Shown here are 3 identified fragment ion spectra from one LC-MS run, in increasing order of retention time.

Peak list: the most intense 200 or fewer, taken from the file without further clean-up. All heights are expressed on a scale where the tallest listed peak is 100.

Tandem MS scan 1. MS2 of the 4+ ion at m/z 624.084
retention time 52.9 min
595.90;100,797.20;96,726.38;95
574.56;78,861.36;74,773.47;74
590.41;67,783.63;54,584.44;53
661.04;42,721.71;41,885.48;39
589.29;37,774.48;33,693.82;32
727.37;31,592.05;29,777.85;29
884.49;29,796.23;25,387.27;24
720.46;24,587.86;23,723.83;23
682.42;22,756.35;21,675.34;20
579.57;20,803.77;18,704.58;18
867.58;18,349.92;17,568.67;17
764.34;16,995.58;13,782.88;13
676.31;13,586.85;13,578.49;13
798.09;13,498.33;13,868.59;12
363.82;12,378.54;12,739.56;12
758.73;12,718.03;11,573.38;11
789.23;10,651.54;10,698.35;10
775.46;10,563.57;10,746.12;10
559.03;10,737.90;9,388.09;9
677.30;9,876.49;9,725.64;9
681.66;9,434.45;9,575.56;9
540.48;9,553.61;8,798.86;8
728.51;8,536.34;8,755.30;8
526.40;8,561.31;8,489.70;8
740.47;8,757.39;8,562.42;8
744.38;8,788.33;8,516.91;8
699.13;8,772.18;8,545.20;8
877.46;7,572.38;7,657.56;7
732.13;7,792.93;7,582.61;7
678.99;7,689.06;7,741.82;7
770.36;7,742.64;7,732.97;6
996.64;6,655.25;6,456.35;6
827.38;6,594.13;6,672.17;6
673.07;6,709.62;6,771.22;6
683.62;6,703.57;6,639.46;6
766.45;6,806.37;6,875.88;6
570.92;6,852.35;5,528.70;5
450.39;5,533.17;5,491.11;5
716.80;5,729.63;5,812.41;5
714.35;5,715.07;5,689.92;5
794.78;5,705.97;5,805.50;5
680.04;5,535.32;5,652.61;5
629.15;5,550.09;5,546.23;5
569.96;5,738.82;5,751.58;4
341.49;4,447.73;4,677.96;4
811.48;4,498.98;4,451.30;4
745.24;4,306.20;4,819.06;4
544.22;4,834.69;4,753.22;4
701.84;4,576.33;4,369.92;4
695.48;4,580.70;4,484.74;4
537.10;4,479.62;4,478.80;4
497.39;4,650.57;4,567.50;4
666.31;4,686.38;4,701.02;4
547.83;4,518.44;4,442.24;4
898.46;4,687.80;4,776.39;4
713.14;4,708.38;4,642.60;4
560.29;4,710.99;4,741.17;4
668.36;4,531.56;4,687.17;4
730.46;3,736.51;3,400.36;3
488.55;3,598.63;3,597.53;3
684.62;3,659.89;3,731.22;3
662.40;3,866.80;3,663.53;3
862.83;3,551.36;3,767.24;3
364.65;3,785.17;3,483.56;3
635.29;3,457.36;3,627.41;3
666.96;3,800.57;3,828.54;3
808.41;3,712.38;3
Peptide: DRAVFHPALRNVSEKPMKVNGQ [0.99]
Calculated mass: 2492.3070 Da
Protein's organism: Schizosaccharomyces pombe
What each peak is:
363.82  b6^2+
442.24  b4
574.56  b15^3+
589.29  b5
590.41  y16^3+
726.38  b6
727.37  b6 isotope
773.47  y7
774.48  y7 isotope
797.20  b14^2+
861.36  b15^2+
884.49  y16^2+ or y8-17

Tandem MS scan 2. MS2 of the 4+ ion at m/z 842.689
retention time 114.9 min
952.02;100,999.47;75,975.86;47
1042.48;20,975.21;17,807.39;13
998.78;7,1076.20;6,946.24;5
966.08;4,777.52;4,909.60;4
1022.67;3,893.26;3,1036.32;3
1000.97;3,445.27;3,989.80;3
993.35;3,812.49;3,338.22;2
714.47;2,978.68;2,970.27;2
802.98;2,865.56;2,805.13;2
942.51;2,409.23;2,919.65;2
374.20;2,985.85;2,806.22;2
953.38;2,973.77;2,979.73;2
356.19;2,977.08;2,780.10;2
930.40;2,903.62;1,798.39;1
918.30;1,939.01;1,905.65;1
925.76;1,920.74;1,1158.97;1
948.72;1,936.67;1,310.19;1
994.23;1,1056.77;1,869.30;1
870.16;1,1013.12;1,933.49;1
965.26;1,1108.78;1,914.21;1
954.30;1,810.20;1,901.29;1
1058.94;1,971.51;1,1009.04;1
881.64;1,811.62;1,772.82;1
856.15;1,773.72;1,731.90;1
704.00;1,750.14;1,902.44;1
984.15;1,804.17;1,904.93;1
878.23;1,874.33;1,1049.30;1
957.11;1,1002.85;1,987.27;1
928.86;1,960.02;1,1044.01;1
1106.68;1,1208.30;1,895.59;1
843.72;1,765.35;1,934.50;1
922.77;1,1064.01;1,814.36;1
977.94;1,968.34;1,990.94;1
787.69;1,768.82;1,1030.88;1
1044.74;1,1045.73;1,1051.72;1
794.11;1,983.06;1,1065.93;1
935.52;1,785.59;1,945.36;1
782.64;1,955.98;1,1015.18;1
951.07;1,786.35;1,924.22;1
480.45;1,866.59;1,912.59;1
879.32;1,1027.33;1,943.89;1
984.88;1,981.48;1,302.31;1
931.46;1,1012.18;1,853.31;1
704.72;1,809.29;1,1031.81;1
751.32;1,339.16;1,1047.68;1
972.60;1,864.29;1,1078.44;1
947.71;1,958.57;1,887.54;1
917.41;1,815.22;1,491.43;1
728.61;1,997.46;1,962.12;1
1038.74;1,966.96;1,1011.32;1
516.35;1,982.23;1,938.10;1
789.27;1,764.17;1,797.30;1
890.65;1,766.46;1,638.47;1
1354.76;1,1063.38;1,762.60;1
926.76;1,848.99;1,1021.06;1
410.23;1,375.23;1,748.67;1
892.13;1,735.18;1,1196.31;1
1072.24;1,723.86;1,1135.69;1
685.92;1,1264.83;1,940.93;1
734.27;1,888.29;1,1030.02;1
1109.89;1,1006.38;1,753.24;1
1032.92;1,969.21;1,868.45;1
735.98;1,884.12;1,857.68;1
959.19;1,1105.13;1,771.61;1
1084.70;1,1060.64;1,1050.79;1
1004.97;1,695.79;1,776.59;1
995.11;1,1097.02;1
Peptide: [Acetyl]-TTEAAPNLLVLTRHGESEWNKLNLFTGWK [0.90]; else QKKHEREEELRKRYEQM[Oxidation]KLEKMNKY [0.05]
More than one sequence is compatible with the scan.
Calculated mass: 3366.7361 Da
Protein's organism: Schizosaccharomyces pombe
What each peak is, taking the likeliest candidate:
445.27  b4
865.56  y7
866.59  y7 isotope
975.21  y25^3+
978.68  y8
979.73  y8 isotope
1042.48  y17-18^2+

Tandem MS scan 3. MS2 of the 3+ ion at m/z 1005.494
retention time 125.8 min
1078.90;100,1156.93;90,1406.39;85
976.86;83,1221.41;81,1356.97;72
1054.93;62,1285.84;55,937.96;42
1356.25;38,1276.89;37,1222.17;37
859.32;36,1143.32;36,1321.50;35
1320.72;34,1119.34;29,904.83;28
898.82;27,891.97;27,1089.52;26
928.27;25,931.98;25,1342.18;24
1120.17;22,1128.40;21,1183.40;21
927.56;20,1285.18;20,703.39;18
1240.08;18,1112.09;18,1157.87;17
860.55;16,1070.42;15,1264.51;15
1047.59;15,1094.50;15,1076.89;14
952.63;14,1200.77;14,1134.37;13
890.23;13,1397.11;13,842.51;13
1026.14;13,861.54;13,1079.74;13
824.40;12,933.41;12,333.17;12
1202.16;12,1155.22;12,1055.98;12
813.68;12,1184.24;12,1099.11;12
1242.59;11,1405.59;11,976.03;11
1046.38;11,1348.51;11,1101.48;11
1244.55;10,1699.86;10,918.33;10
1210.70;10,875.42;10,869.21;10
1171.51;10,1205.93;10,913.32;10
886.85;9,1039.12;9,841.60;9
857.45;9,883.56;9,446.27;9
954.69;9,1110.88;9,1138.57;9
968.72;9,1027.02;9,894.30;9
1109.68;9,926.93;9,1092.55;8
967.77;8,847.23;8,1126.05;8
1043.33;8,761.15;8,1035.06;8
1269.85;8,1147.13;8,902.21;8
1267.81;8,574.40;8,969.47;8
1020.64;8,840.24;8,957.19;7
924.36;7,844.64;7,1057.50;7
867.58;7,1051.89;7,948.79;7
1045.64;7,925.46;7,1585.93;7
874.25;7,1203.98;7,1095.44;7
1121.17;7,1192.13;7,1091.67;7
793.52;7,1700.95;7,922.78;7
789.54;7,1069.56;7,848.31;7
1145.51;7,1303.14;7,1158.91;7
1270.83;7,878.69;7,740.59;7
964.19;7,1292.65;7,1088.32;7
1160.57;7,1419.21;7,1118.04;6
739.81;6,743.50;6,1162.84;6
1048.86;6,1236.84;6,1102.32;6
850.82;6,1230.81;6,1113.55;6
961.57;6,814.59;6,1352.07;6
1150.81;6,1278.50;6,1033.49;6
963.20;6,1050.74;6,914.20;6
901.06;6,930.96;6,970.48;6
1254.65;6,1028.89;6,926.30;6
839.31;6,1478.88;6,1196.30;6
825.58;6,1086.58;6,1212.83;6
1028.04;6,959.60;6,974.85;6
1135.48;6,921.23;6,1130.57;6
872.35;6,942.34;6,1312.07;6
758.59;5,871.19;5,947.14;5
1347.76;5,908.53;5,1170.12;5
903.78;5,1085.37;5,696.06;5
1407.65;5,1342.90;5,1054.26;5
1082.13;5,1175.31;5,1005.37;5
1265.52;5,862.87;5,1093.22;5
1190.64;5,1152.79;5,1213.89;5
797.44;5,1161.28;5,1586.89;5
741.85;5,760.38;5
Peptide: DGC[Carbamidomethyl]LQEGVSSEAC[Carbamidomethyl]SLAGHLKLSNLIAVW [0.99]
Calculated mass: 3013.4637 Da
Protein's organism: Schizosaccharomyces pombe
What each peak is:
333.17  b3
446.27  b4
703.39  b6
760.38  b7
857.45  y24^3+
859.32  b8
891.97  y16^2+
926.93  y17^2+
937.96  b27^3+
1033.49  b10
1078.90  y20^2+
1128.40  y21^2+
1156.93  y22^2+ or y10
1221.41  y23^2+
1264.51  b24^2+
1285.18  y24^2+
1320.72  b25^2+
1342.18  y25^2+
1356.25  b26^2+
1405.59  b27^2+

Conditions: Species of origin: Schizosaccharomyces pombe OY26. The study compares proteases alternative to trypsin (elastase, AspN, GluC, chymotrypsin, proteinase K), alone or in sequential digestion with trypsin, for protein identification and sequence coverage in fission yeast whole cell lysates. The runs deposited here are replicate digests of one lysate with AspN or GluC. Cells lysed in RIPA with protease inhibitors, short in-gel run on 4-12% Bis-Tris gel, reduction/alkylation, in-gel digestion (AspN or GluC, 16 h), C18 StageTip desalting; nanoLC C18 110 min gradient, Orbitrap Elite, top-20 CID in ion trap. Sample conditions: strain: oy26; material: whole cell lysate; extract: in-gel digest with AspN. Proteins were digested with Asp-N. Which instrument and fragmentation? LTQ Orbitrap Elite and CID. Expect fragment mass errors of up to 0.5 m/z.